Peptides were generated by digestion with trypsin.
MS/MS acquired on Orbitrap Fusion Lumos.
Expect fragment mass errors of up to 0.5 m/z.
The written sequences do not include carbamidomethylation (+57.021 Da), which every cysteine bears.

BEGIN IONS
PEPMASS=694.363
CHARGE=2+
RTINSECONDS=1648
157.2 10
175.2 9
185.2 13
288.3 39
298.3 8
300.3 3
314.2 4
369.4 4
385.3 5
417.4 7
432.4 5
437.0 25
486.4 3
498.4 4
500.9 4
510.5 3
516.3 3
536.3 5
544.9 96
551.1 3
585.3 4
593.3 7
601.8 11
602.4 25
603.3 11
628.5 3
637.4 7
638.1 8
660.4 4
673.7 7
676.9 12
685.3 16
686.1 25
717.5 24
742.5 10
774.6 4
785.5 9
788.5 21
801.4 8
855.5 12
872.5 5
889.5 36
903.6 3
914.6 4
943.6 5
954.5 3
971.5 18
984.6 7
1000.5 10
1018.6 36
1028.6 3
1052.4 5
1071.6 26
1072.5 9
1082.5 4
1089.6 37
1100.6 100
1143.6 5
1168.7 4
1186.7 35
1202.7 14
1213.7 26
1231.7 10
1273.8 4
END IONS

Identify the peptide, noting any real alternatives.
1. ALDSELRGEELR - 99%

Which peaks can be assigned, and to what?
175.2 y1, 288.3 y2, 417.4 y3, 603.3 y5, 872.5 y7, 437.0 y7²⁺, 544.9 y9²⁺, 602.4 y10²⁺, 185.2 b2, 300.3 b3, 516.3 b5, 785.5 b7, 971.5 b9, 1100.6 b10, 1213.7 b11, 585.3 y5-H2O, 742.5 y6-NH3, 855.5 y7-NH3, 984.6 y8-NH3, 1071.6 y9-NH3, 1186.7 y10-NH3, 498.4 b5-H2O, 954.5 b9-NH3, 1082.5 b10-H2O, 943.6 a9, 157.2 a2 or y1-H2O, 685.3 precursor-H2O²⁺, 1072.5 y9-NH3 iso1

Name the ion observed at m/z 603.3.
For m/z 603.3, the assignment is y5: the last 5 residues (GEELR), charge 1+.

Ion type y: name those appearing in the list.
y1, y2, y3, y5, y7, y9 and y10.